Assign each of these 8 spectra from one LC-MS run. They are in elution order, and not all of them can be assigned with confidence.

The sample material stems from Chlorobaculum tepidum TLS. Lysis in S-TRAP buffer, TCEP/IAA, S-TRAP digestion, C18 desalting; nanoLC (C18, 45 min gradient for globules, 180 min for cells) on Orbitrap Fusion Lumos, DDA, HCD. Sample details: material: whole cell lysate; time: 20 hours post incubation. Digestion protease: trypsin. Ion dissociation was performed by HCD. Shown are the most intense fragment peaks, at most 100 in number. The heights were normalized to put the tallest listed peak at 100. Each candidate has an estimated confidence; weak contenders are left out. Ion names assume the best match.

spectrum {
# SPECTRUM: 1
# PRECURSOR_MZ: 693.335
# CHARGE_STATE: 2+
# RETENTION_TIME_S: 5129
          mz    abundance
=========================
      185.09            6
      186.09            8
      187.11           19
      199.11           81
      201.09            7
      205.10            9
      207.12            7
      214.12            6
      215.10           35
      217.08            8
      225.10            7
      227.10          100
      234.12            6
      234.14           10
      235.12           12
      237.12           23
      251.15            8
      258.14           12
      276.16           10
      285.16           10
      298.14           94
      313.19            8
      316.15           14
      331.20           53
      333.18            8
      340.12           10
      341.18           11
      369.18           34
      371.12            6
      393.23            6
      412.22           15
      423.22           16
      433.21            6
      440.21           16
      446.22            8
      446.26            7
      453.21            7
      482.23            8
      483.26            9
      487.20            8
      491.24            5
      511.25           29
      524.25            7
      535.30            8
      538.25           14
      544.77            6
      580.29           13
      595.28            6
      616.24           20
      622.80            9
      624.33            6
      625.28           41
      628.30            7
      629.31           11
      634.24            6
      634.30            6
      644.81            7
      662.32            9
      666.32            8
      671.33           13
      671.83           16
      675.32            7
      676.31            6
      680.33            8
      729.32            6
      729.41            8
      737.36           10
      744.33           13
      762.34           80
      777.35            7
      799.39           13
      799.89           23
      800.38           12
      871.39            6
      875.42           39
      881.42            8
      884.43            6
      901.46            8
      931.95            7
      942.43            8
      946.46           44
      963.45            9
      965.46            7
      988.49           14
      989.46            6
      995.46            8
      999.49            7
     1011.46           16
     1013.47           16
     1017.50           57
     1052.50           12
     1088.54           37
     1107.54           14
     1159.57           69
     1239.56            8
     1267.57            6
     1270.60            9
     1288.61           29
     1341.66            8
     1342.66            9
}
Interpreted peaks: no ion series assigned
Matches: no reliable match
Seems to contain ions of: GFQSGDLSM(ox)IGEK/2 at m/z 692.82, with b2 205.10, y2 276.16, y3 333.18, y4 446.26, y6 680.33, y9 965.46, y10 1052.50

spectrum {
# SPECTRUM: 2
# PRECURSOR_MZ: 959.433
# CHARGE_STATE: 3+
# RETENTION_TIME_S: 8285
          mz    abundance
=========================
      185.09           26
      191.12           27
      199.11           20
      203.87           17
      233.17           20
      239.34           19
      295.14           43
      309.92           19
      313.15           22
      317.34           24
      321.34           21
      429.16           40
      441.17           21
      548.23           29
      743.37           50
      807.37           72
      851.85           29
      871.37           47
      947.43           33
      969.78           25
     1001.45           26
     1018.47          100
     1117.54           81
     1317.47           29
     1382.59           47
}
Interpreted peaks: no ion series assigned
Matches: no confident match

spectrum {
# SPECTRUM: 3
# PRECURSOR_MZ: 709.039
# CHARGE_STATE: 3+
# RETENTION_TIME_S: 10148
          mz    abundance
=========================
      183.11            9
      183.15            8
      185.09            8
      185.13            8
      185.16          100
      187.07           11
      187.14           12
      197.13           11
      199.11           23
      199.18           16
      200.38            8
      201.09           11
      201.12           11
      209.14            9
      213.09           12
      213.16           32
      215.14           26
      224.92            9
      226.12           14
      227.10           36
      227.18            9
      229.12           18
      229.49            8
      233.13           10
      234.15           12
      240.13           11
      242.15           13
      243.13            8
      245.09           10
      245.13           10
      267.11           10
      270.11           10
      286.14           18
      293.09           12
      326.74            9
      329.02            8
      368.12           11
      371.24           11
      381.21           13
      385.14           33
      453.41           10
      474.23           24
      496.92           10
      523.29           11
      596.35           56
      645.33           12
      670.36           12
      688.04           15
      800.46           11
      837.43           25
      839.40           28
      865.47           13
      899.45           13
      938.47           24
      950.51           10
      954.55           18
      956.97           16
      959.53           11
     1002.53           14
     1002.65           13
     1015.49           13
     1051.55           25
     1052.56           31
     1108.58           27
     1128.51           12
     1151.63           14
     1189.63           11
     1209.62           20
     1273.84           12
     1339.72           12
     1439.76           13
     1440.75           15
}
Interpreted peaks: no ion series assigned
Matches: unknown

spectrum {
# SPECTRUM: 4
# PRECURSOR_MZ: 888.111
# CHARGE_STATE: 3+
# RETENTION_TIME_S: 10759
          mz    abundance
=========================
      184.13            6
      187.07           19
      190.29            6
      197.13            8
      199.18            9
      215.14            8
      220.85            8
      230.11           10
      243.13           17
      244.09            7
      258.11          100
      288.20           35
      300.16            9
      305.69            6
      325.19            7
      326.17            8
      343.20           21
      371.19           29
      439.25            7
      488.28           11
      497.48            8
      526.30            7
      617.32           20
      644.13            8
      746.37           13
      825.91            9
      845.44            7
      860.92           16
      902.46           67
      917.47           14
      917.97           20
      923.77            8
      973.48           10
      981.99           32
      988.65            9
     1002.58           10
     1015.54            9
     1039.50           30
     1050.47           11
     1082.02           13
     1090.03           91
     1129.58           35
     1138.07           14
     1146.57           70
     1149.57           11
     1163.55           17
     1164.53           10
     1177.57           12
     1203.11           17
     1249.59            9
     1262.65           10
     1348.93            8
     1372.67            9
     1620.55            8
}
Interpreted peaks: {"y19++": 1146.57, "y20++": 1203.11, "b2": 258.11, "b3": 371.19, "b10": 1249.59, "b14++": 860.92, "a2": 230.11, "a3": 343.20}
Matches:
- QELENVRHNERIMAAFDSLYAR (prob. 35%)

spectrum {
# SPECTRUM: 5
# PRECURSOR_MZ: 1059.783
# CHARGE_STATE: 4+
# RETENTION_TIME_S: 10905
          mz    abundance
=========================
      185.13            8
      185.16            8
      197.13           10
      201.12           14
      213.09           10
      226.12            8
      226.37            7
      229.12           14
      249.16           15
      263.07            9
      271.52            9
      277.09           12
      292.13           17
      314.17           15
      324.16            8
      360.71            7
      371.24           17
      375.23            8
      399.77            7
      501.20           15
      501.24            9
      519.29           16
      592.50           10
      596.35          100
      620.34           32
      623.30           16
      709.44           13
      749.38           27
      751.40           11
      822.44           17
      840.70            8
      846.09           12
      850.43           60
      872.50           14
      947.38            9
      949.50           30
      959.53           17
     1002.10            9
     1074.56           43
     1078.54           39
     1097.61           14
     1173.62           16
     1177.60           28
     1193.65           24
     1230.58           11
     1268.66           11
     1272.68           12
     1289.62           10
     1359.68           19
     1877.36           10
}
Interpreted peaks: {"y3": 375.23, "y5": 519.29, "y6": 620.34, "y7": 749.38, "y8": 850.43, "y9": 949.50, "y10": 1078.54, "y11": 1177.60, "y12-H2O": 1272.68, "y16-NH3++": 822.44, "a2": 249.16, "internal-LAE": 314.17, "internal-PPE": 324.16, "internal-PPELAD": 623.30}
Matches:
- YLAENGVNASVEFSWGATEVKPPELADAIVEVTETGSSLR (prob. 60%)

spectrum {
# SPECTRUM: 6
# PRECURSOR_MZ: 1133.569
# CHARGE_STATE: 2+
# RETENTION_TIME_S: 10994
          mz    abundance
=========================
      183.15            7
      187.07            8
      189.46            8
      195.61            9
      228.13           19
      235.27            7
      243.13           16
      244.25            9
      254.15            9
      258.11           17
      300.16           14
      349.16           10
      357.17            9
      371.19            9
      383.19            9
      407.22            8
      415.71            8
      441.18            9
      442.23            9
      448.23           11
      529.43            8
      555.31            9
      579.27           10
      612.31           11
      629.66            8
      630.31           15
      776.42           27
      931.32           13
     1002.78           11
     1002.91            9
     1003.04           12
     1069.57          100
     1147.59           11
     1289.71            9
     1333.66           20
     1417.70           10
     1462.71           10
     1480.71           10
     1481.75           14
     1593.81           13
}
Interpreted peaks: no ion series assigned
Matches: none found

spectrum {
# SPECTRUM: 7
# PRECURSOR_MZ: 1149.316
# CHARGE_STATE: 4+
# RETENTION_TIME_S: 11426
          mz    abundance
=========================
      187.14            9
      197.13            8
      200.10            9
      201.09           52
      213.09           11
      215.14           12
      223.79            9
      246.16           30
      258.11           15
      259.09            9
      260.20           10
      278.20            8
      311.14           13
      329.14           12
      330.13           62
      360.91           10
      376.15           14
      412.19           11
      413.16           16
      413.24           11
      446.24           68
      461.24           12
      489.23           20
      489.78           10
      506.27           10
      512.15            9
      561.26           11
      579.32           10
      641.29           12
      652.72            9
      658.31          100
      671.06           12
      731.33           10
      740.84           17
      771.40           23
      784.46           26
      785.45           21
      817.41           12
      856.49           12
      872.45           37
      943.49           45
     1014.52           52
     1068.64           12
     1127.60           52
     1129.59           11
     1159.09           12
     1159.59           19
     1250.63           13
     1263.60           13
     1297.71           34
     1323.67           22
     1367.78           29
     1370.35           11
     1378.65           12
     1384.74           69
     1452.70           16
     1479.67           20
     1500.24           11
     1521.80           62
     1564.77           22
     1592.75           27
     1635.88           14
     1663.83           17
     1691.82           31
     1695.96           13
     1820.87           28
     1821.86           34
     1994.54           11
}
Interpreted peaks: no ion series assigned
Matches: no confident match

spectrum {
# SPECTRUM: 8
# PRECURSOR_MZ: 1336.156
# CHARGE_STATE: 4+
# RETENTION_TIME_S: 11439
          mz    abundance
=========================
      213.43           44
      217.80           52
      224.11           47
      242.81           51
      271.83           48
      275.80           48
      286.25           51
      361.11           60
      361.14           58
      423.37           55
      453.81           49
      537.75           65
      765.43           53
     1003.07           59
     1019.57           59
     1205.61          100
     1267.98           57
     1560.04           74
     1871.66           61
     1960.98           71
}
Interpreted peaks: no ion series assigned
Matches: unknown